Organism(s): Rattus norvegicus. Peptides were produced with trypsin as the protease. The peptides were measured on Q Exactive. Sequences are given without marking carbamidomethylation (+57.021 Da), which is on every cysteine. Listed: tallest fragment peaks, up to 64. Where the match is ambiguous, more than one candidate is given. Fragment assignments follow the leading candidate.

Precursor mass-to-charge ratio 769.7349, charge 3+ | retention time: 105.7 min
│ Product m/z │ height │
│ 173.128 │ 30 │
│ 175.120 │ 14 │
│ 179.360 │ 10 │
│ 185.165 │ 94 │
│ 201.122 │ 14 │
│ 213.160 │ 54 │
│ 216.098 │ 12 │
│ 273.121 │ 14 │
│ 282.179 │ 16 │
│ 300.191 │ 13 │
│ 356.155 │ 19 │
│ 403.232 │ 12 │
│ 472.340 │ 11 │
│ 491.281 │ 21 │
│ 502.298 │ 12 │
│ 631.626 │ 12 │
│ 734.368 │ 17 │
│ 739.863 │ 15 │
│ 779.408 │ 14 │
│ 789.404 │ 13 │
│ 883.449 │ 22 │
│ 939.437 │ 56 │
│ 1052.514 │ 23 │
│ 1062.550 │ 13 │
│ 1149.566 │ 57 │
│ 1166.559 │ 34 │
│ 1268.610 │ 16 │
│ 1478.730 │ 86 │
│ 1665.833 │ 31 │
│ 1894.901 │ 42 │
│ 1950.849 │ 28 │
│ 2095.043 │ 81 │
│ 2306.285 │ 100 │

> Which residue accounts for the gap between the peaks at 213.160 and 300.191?
The observed gap, 87.031, agrees with the residue mass of serine (S), 87.032.

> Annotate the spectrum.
{"y4": 491.281, "y6": 734.368, "y9": 1062.550, "y10": 1149.566, "y13": 1478.730, "y13^2": 739.863, "y14^2": 789.404, "y16^2": 883.449, "y17": 1894.901, "y19": 2095.043, "b2": 213.160, "b3": 300.191, "y17-NH3^2": 939.437, "b3-H2O": 282.179, "a2": 185.165, "int(LS-CO)": 173.128, "int(LS)": 201.122, "int(SQ)": 216.098}

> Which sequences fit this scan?
  VLSLETSVSELSSQLNESKEK (confidence 99%)

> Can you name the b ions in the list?
b2 and b3.

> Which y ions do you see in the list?
y4, y6, y9, y10, y13, y14, y16, y17 and y19.